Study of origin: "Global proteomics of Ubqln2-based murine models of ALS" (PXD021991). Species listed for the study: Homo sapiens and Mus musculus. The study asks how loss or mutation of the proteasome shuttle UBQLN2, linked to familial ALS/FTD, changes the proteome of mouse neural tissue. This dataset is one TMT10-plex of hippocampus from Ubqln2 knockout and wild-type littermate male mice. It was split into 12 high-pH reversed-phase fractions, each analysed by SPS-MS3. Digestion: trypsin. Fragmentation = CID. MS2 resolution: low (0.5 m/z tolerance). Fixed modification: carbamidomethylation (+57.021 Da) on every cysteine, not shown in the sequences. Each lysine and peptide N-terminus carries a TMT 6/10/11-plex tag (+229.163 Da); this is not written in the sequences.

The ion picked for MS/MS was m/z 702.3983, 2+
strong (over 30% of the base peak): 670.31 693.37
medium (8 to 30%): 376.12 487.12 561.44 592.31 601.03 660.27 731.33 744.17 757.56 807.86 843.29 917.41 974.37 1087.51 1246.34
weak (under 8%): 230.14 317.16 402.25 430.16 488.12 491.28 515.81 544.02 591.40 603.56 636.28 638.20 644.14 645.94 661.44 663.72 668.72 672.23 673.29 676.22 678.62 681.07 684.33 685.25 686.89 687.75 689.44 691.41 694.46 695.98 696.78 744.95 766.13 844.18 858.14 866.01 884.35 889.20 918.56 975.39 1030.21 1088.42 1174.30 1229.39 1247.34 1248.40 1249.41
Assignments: y5 = 487.12 | y7 = 673.29 | y8 = 744.17 | y9 = 843.29 | y10 = 974.37 | b2 = 430.16 | b4 = 660.27 | b5 = 731.33 | b7 = 917.41 | a2 = 402.25 | y11 or b9 = 1087.51 | precursor-H2O++ = 693.37 | y5 isotope = 488.12 | b4 isotope = 661.44 | y9 isotope = 844.18 | b7 isotope = 918.56 | y10 isotope = 975.39
Candidate: SIMVAGELGAAR (99%)
Monoisotopic mass: 1402.7805 Da; Cleavages seen: 5 of 11; Protein: Host cell factor 1 (Hcfc1, Q61191); Stretches of unproven order: S1-I2, G6-E7, L8-R12